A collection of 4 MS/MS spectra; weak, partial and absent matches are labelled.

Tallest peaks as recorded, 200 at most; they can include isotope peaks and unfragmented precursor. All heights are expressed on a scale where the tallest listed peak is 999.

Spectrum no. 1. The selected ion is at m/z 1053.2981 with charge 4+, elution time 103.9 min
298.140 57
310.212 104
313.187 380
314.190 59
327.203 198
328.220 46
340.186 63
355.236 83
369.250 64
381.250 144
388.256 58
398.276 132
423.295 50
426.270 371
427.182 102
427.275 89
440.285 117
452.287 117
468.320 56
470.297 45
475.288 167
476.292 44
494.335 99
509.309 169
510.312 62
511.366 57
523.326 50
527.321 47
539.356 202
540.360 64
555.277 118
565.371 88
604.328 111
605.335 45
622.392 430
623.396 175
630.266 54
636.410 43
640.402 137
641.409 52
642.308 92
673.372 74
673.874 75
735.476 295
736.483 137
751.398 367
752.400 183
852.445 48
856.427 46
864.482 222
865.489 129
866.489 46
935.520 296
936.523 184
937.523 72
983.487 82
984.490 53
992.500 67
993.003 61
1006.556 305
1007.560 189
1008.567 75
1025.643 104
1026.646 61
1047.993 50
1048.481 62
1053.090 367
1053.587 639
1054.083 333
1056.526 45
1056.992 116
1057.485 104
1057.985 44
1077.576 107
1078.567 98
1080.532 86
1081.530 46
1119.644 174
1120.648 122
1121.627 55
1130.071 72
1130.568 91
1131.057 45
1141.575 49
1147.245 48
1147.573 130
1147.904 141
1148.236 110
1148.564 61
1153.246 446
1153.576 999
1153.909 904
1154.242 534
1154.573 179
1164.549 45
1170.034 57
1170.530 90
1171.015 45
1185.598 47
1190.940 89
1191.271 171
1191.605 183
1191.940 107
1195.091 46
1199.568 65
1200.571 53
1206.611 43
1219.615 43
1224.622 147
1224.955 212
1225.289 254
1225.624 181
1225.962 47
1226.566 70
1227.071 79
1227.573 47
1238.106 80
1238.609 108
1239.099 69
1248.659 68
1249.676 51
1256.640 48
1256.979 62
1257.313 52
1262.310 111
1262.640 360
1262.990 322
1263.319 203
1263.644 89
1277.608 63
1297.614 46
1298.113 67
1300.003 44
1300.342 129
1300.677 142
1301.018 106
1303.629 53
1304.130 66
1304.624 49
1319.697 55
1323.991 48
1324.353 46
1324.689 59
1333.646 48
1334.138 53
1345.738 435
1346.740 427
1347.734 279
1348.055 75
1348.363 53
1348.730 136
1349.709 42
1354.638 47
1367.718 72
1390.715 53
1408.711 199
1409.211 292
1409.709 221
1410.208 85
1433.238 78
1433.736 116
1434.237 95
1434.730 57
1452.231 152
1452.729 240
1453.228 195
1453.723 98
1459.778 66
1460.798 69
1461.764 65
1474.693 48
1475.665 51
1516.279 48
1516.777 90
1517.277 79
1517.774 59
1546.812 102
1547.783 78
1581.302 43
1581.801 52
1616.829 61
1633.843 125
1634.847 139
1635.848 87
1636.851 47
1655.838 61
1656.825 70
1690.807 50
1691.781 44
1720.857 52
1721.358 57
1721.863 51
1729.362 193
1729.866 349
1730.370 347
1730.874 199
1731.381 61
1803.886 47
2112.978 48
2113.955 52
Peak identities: -
Proposed peptides: none found

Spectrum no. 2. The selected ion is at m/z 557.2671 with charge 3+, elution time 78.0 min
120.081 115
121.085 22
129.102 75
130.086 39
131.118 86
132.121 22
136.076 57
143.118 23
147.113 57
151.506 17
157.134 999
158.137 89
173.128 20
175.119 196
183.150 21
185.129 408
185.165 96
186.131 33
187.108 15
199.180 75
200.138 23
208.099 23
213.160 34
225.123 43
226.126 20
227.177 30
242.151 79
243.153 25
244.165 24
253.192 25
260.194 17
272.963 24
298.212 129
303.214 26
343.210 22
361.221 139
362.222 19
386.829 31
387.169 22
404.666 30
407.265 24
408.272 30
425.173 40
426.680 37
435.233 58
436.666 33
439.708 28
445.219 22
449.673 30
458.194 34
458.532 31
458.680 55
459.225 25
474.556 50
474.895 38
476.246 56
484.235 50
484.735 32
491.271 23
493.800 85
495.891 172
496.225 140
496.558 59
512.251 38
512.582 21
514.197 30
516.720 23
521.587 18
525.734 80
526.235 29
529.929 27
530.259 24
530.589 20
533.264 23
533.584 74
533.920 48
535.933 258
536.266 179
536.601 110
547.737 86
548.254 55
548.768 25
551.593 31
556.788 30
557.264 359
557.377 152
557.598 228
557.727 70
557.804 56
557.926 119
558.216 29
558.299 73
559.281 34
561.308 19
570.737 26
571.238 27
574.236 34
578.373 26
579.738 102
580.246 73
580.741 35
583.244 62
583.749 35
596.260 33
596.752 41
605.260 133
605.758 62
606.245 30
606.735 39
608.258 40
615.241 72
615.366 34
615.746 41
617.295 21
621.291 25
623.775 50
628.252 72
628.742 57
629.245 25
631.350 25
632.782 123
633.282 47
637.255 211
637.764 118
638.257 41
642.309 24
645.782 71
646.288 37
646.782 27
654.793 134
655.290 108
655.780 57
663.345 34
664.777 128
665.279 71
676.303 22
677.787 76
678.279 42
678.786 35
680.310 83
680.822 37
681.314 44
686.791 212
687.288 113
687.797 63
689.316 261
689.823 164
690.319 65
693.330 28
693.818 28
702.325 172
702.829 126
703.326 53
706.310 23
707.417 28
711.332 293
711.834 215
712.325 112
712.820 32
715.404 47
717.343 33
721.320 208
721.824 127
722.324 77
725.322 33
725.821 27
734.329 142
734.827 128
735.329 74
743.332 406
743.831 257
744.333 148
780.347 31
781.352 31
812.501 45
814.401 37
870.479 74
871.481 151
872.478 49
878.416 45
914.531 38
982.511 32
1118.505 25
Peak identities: a2 at 157.134, a2 M+1 at 158.137, y1 at 175.119, b2 at 185.129, internal LV-CO at 185.165, b2 M+1 at 186.131, internal SV at 187.108, internal IL-CO at 199.180, internal LV at 213.160, internal IL at 227.177, b3 at 298.212, y3-H2O at 343.210, y3 at 361.221, y3 M+1 at 362.222, y8²⁺ at 439.708, y12³⁺ at 458.194, y12³⁺ M+1 at 458.532, y4-NH3 at 459.225, y4 at 476.246, y13³⁺ at 495.891, y13³⁺ M+1 at 496.225, y13³⁺ M+2 at 496.558, y9-H2O²⁺ at 514.197, y14³⁺ at 533.584, y14³⁺ M+1 at 533.920, precursor-CH4SO³⁺ at 535.933, precursor-CH4SO³⁺ M+1 at 536.266, precursor-CH4SO³⁺ M+2 at 536.601, precursor-NH3³⁺ at 551.593, precursor³⁺ at 557.264, precursor³⁺ M+1 at 557.598, y5-CH4SO at 559.281, y10-H2O²⁺ at 570.737, y10-NH3²⁺ at 571.238, y10²⁺ at 579.738, y11-CH4SO²⁺ at 605.260, y11-CH4SO²⁺ M+1 at 605.758, y11-H2O²⁺ at 628.252, y11-NH3²⁺ at 628.742, y11-NH3²⁺ M+1 at 629.245, y11²⁺ at 637.255, y12-CH4SO²⁺ at 654.793, y12-CH4SO²⁺ M+1 at 655.290, y12-H2O²⁺ at 677.787, y12-NH3²⁺ at 678.279, y12-NH3²⁺ M+1 at 678.786, y12²⁺ at 686.791, y12²⁺ M+1 at 687.288, y6-H2O at 706.310, y13-CH4SO²⁺ at 711.332, y13-CH4SO²⁺ M+1 at 711.834, y13-H2O²⁺ at 734.329, y13-H2O²⁺ M+1 at 734.827, y13-H2O²⁺ M+2 at 735.329, y13²⁺ at 743.332, y13²⁺ M+1 at 743.831, y13²⁺ M+2 at 744.333, y8-CH4SO at 814.401, y8 at 878.416
Proposed peptides:
  AILVDLEPGTM(ox)DSVR, carrying a calcium ion in place of two protons (+37.947 Da) at an undetermined site (confidence 85%)
  AILVDLEP(ox)GTMDSVR, carrying a calcium ion in place of two protons (+37.947 Da) at an undetermined site (confidence 5%)
The fragments leave the site open.

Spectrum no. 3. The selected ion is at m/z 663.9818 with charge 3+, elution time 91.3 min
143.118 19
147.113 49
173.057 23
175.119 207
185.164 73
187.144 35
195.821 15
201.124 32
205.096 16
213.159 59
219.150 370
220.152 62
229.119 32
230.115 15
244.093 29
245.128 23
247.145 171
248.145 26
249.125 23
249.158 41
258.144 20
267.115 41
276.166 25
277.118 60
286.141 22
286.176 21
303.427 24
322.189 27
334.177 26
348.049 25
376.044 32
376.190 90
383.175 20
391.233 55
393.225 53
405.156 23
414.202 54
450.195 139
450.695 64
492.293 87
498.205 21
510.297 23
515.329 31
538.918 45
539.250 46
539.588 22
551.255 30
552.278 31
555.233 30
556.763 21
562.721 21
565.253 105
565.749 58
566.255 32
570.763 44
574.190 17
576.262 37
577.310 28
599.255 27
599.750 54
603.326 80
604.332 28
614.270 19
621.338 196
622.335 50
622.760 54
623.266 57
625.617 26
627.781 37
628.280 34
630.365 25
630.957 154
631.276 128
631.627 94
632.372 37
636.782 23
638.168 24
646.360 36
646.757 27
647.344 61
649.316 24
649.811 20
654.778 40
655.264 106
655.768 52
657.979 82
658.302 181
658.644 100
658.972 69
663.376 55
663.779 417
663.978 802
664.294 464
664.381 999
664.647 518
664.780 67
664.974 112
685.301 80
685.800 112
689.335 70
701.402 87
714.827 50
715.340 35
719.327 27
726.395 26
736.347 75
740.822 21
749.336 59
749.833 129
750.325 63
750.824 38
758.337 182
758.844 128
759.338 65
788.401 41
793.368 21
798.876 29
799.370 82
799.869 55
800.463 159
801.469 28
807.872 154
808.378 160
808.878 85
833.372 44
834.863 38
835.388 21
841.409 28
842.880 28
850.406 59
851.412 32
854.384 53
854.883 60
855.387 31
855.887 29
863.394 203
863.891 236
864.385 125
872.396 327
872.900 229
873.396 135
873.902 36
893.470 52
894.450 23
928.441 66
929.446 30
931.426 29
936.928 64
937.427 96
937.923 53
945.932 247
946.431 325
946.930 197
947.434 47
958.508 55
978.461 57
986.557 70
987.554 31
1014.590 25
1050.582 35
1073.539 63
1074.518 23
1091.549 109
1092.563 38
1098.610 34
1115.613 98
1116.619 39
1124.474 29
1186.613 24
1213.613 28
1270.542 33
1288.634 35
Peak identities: y1 at 175.119, internal SL at 201.124, a2 at 219.150, a2 M+1 at 220.152, internal EV at 229.119, b2 at 247.145, internal FE-CO at 249.125, internal FE at 277.118, y2 at 322.189, b3 at 376.190, y3 at 393.225, y4 at 492.293, y14³⁺ at 538.918, y14³⁺ M+1 at 539.250, y14³⁺ M+2 at 539.588, y5-H2O at 603.326, y5-H2O M+1 at 604.332, y5 at 621.338, y10²⁺ at 622.760, y10²⁺ M+1 at 623.266, y16³⁺ at 630.957, precursor-H2O³⁺ at 657.979, precursor-NH3³⁺ at 658.302, precursor³⁺ at 663.978, y12²⁺ at 714.827, y6-NH3 at 719.327, y13-H2O²⁺ at 749.336, y13-NH3²⁺ at 749.833, y13²⁺ at 758.337, y13²⁺ M+1 at 758.844, y14-H2O²⁺ at 798.876, y14-NH3²⁺ at 799.370, y14-NH3²⁺ M+1 at 799.869, y14²⁺ at 807.872, y14²⁺ M+1 at 808.378, y14²⁺ M+2 at 808.878, y7-NH3 at 833.372, y7 at 850.406, y7 M+1 at 851.412, y15-H2O²⁺ at 863.394, y15-NH3²⁺ at 863.891, y15-NH3²⁺ M+1 at 864.385, y15²⁺ at 872.396, y15²⁺ M+1 at 872.900, y15²⁺ M+2 at 873.396, y15²⁺ M+3 at 873.902, y16-H2O²⁺ at 936.928, y16-NH3²⁺ at 937.427, y16-NH3²⁺ M+1 at 937.923, y16²⁺ at 945.932, y16²⁺ M+1 at 946.431, y16²⁺ M+2 at 946.930, y16²⁺ M+3 at 947.434, y8 at 978.461, y9-H2O at 1073.539, y9-NH3 at 1074.518, y9 at 1091.549
Proposed peptides:
  VFEVSLADLQNDEVAFR with a calcium ion in place of two protons (+37.947 Da); the site is not settled (confidence 90%)
Protein match: Small ribosomal subunit protein eS1 (RPS3A, P61247)
Location: 66-82
Organism: Homo sapiens

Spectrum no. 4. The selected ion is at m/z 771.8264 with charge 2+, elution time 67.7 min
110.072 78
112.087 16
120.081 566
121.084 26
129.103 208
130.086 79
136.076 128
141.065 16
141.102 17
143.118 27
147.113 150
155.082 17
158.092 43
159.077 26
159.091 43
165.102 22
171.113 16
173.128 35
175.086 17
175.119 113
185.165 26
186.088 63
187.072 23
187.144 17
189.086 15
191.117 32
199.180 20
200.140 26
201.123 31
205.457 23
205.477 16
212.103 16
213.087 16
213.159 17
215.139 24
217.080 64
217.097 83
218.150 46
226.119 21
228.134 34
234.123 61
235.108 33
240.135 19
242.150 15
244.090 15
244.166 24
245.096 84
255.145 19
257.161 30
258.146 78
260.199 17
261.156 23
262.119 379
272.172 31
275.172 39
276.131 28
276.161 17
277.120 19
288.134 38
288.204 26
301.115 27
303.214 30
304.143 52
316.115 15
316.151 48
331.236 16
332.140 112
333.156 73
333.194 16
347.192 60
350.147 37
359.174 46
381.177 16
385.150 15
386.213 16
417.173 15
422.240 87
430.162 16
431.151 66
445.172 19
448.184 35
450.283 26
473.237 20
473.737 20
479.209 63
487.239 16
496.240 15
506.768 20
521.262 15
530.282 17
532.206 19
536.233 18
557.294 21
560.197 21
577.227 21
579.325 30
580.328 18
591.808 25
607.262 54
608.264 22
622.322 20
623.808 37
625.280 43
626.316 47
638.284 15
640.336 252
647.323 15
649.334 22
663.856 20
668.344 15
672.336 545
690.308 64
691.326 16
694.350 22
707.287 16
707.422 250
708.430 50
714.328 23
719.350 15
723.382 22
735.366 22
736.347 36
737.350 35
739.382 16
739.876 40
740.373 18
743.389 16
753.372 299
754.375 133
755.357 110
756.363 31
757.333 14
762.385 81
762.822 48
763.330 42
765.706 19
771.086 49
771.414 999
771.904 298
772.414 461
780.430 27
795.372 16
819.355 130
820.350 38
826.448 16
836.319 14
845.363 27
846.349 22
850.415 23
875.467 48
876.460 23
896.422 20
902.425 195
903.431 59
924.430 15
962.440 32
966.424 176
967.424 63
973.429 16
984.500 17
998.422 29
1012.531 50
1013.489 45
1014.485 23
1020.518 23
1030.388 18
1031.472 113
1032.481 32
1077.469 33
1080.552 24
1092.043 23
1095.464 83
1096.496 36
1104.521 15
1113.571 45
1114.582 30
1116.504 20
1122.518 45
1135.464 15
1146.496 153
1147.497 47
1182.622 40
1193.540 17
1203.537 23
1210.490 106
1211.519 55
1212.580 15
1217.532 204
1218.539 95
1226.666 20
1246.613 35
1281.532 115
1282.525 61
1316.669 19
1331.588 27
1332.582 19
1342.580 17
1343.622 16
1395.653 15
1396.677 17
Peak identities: imm(F) at 120.081, imm(F) M+1 at 121.084, y1-H2O at 129.103, y1-NH3 at 130.086, y1 at 147.113, a2 at 234.123, y2-H2O at 258.146, b2 at 262.119, internal NAD at 301.115, internal ADE at 316.115, b3 at 333.156, y3 at 347.192, b4-NH3 at 431.151, b4 at 448.184, b5-NH3 at 560.197, b5 at 577.227, y6-CH4SO at 626.316, y6 at 690.308, y7-CH4SO at 755.357, y7-CH4SO M+1 at 756.363, precursor-H2O²⁺ at 762.822, precursor-H2O²⁺ M+1 at 763.330, y7 at 819.355, y8-CH4SO at 902.425, y8-CH4SO M+1 at 903.431, y8 at 966.424, y8 M+1 at 967.424, y9-CH4SO at 1031.472, y9-CH4SO M+1 at 1032.481, y9 at 1095.464, y10-CH4SO at 1146.496, y10-CH4SO M+1 at 1147.497, y10 at 1210.490, y11-CH4SO at 1217.532, y11-CH4SO M+1 at 1218.539, y11 at 1281.532, y11 M+1 at 1282.525
Proposed peptides:
  FNADEFED(-h2o)M(ox)VAEK (confidence 80%)
  FNADEFE(-h2o)DM(ox)VAEK (confidence 5%)
  something else (confidence 15%)
The fragments leave the site open.
Protein match: Large ribosomal subunit protein uL16 (RPL10, P27635)
Location: 176-188
Organism: Homo sapiens

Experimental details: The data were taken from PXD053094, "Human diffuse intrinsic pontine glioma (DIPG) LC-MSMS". Taxonomy: Homo sapiens. Experimental condition: material: anti-Flag immunoprecipitate from whole-cell lysate; extract: Flag affinity pull-down, SDS-PAGE gel bands. The digestion used trypsin. The instrument was Q Exactive HF, and the fragmentation method was HCD.